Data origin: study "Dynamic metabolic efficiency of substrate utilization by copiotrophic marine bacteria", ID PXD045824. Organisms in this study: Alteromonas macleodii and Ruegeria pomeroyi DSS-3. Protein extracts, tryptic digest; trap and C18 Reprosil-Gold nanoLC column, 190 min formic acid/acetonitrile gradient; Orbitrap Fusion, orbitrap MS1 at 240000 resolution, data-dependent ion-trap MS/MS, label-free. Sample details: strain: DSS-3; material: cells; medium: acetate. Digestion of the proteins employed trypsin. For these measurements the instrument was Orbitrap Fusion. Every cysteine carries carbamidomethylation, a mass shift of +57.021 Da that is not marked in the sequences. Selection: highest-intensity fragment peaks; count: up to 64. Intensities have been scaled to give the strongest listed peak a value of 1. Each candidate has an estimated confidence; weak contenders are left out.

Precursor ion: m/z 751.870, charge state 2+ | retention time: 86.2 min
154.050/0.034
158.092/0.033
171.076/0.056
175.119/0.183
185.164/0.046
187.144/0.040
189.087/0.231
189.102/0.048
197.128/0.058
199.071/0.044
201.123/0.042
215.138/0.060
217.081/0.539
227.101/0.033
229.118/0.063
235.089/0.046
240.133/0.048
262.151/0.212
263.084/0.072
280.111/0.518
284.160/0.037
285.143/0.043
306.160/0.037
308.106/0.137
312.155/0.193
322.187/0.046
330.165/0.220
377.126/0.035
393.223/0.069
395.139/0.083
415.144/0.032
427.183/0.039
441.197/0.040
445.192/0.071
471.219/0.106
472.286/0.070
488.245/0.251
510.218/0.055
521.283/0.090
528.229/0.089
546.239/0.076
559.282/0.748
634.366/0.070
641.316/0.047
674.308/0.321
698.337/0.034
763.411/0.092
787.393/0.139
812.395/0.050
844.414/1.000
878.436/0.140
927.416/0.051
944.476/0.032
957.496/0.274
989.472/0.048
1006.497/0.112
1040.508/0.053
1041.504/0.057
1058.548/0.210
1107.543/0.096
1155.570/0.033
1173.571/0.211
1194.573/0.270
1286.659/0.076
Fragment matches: 158.092 y1-NH3; 175.119 y1; 187.144 internal TL-CO; 189.087 a2; 197.128 internal TL-H2O; 199.071 b2-H2O; 201.123 internal LD-CO; 215.138 internal TL; 217.081 b2; 227.101 internal PE; 229.118 internal LD; 262.151 y2; 312.155 b3-H2O; 330.165 b3; 427.183 b4-H2O; 445.192 b4; 471.219 y4-NH3; 488.245 y4; 528.229 b5-H2O; 546.239 b5; 559.282 y5; 641.316 b6-H2O; 674.308 y6; 698.337 b7-H2O; 787.393 y7; 844.414 y8; 957.496 y9; 1058.548 y10; 1155.570 y11-H2O; 1173.571 y11; 1286.659 y12
Ranking:
  SELDTLGLDAPESR	99%
Modified residues: none; Formula: C62H103N17O26; Bonds covered: 11 of 13; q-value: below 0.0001; Protein's organism: Ruegeria pomeroyi; Measured neutral mass: 1501.725 Da
Probably co-isolated: CFSTQDEIQAFR (2+), giving 308.106 b2; 322.187 y2; 393.223 y3; 395.139 b3; 521.283 y4; 634.366 y5; 763.411 y6; 878.436 y7; 1006.497 y8; 1107.543 y9; 1194.573 y10